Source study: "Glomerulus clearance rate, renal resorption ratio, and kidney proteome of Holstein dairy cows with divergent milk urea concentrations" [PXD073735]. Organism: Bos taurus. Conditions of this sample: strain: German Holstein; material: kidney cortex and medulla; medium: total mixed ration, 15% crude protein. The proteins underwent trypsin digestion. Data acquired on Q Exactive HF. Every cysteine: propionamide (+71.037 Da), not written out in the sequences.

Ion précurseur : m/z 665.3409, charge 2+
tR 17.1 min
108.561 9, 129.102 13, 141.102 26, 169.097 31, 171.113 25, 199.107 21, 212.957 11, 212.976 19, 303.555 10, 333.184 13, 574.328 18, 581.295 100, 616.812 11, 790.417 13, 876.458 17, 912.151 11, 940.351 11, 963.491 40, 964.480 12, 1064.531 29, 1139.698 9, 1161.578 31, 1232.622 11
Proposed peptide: PAPTSSSQAAVSAR
Confidence in the match: near certain, 99%
Modifications: none; Calculated mass: 1328.6684 Da; Mass error: -0.9 ppm; Matched intensity: 76%; Observed mass: 1328.667 Da; Order taken from the database: S6-Q8, A9-V11, S12-R14
Annotated peaks:
108.561 9 "unassigned", 129.102 13 "unassigned", 141.102 26 "a2", 169.097 31 "b2", 171.113 25 "int AV", 199.107 21 "int PT", 212.957 11 "unassigned", 212.976 19 "unassigned", 303.555 10 "unassigned", 333.184 13 "y3", 574.328 18 "y6", 581.295 100 "y12^2", 616.812 11 "y13^2", 790.417 13 "unassigned", 876.458 17 "y9", 912.151 11 "unassigned", 940.351 11 "unassigned", 963.491 40 "y10", 964.480 12 "unassigned", 1064.531 29 "y11", 1139.698 9 "unassigned", 1161.578 31 "y12", 1232.622 11 "y13"